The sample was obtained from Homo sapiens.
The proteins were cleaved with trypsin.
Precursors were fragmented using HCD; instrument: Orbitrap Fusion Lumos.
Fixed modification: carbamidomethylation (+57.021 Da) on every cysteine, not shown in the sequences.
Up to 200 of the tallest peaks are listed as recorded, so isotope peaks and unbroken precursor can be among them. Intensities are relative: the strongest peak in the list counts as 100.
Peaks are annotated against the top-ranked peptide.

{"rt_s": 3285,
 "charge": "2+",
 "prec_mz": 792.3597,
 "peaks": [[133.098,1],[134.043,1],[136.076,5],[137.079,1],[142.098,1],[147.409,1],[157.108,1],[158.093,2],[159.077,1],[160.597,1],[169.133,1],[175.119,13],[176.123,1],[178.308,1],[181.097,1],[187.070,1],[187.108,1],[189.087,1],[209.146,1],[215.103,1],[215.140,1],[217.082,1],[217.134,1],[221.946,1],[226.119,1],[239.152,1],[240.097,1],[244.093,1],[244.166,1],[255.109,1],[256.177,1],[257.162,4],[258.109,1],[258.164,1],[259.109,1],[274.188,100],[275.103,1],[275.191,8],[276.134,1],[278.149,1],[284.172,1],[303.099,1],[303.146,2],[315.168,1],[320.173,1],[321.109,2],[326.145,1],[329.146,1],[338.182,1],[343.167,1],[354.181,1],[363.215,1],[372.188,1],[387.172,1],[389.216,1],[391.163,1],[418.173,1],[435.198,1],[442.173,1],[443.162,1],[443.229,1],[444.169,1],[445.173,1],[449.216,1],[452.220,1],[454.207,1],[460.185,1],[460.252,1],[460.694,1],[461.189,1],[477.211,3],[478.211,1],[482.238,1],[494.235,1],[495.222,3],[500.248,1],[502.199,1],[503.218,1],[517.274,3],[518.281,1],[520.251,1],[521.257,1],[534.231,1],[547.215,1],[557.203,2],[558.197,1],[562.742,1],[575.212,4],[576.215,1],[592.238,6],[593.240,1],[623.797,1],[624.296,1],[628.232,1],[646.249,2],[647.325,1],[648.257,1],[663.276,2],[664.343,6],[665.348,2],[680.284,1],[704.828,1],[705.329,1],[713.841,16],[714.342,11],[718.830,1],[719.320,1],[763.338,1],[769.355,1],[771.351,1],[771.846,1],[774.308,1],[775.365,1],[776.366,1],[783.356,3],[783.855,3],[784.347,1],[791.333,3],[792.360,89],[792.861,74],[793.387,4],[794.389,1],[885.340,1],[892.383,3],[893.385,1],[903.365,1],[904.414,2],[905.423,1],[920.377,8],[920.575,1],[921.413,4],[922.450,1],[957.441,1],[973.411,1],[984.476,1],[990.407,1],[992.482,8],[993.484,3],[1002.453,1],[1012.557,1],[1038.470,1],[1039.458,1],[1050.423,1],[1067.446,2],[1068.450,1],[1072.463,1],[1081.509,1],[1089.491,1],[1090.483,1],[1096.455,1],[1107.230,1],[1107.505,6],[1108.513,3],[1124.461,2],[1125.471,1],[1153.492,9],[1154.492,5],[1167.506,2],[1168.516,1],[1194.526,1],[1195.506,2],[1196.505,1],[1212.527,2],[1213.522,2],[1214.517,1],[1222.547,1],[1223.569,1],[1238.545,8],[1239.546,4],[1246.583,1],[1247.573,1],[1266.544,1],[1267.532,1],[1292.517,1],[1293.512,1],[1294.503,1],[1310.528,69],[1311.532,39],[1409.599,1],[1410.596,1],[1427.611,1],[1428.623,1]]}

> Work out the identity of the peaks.
136.076: Imm-Y, 137.079: Imm-Y 13C, 157.108: y1-H2O, 158.093: y1-NH3, 159.077: internal DA-CO, 175.119: y1, 176.123: y1 13C, 187.070: internal DA, 187.108: internal DV-CO, 215.103: internal DV, 240.097: internal QE-H2O, 244.093: internal GAD, 256.177: y2-H2O, 257.162: y2-NH3, 258.109: internal QE, 258.164: y2-NH3 13C, 274.188: y2, 275.191: y2 13C, 276.134: internal FGA, 303.099: b2-H2O, 320.173: internal YR, 321.109: b2, 329.146: internal AQE, 372.188: y3-NH3, 389.216: y3, 391.163: internal FGAD, 435.198: internal YRD, 443.229: y4-NH3, 449.216: a3, 452.220: y8-H2O++, 460.185: b3-NH3, 460.252: y4, 460.694: b7++, 461.189: b3-NH3 13C, 477.211: b3, 478.211: b3 13C, 500.248: y5-NH3, 517.274: y5, 518.281: y5 13C, 534.231: b8++, 562.742: b9++, 575.212: b4-NH3, 576.215: b4-NH3 13C, 592.238: b4, 593.240: b4 13C, 623.797: y11-NH3++, 624.296: y11-NH3++ 13C, 646.249: b5-NH3, 663.276: b5, 664.343: y6, 665.348: y6 13C, 705.329: y12-NH3++, 713.841: y12++, 714.342: y12++ 13C, 774.308: b6-NH3, 783.356: precursor-H2O++, 783.855: precursor-H2O++ 13C, 792.360: precursor++, 792.861: precursor++ 13C, 892.383: a7, 893.385: a7 13C, 904.414: y8-NH3, 905.423: y8-NH3 13C, 920.377: b7, 992.482: y9, 993.484: y9 13C, 1039.458: a8, 1050.423: b8-NH3, 1067.446: b8, 1068.450: b8 13C, 1089.491: y10-H2O, 1090.483: y10-NH3, 1107.505: y10, 1108.513: y10 13C, 1124.461: b9, 1125.471: b9 13C, 1167.506: a10, 1168.516: a10 13C, 1195.506: b10, 1196.505: b10 13C, 1246.583: y11-NH3, 1292.517: b11-H2O, 1293.512: b11-H2O 13C, 1310.528: b11, 1311.532: b11 13C, 1409.599: b12, 1410.596: b12 13C

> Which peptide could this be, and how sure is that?
* (fo)-EYRDAQEFGADVR (0.90)

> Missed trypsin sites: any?
1, on the C-terminal side of R3.